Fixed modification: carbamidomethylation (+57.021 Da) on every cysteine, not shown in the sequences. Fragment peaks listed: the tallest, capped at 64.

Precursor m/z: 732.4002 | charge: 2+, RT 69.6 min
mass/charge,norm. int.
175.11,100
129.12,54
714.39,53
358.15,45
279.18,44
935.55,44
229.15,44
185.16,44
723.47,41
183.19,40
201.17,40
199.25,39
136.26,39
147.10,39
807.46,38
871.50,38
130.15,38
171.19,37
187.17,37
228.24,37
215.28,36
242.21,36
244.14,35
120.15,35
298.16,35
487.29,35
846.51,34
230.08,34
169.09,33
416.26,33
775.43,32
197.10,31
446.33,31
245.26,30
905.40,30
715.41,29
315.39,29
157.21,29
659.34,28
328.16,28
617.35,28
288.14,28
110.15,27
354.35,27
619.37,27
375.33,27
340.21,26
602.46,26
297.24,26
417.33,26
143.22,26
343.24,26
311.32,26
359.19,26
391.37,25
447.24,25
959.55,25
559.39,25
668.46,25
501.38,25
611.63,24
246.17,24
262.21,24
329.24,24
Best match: GALTSVQTM[+15.9949]ISLAR (prob. 99%)
Formula: C61H110N18O21S
Theoretical neutral mass: 1462.7814 Da
Mass error: +3.1 ppm
Ion assignments:
- y1, 175.11
- y2, 246.17
- y4, 446.33
- y5, 559.39
- y7, 807.46
- y8, 935.55
- y12 2+, 668.46
- b2, 129.12
- b3, 242.21
- b4, 343.24
- b9, 905.40
- y1-H2O, 157.21
- a6, 501.38
- prec-H2O 2+, 723.47

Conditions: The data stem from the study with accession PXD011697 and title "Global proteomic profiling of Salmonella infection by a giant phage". The biological source of the sample is Salmonella phage SPN3US. Conditions of this sample: material: cells; medium: M9CA medium with glucose. The sample was digested using trypsin. Acquired on Orbitrap Fusion Lumos. Fragment masses are of low resolution, good to about 0.5 m/z.